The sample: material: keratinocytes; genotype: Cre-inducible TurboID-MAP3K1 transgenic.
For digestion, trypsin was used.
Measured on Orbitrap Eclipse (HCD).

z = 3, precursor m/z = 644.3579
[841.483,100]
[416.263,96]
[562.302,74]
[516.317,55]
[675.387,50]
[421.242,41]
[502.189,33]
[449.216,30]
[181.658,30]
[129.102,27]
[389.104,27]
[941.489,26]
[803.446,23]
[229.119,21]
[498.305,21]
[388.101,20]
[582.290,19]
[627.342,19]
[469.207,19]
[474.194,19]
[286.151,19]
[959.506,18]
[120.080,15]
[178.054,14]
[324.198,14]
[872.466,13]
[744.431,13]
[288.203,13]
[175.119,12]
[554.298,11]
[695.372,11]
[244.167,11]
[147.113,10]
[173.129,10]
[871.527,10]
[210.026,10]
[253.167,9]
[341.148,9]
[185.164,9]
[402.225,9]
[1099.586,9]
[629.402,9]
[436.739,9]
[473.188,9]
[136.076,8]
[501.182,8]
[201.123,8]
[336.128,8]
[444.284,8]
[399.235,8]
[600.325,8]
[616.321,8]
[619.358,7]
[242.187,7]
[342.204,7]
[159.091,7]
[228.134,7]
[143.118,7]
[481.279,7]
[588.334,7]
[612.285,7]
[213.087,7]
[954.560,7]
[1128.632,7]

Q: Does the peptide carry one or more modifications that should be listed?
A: Yes. The peptide carries the following: cyclisation to pyroglutamate on the N-terminus.

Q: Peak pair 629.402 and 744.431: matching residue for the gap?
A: The gap is 115.029, which matches aspartate (D), residue mass 115.027.

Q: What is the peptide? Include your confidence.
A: [-17.0265]-QSHLLLQSSLPDQQLLK
Posterior probability: 99%

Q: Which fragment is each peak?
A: y1 147.113, y5 629.402, y6 744.431, y7 841.483, y7++ 421.242, y8 954.560, y10 1128.632, b3 336.128, b4 449.216, b5 562.302, b6 675.387, b7 803.446, b7++ 402.225, y1-H2O 129.102, y2-H2O 242.187, b8-H2O 872.466, b8-H2O++ 436.739, b9-H2O 959.506, PDQ internal 341.148, PDQQ internal 469.207, PDQQL internal 582.290, PDQQLL internal 695.372

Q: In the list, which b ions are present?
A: b3, b4, b5, b6 and b7.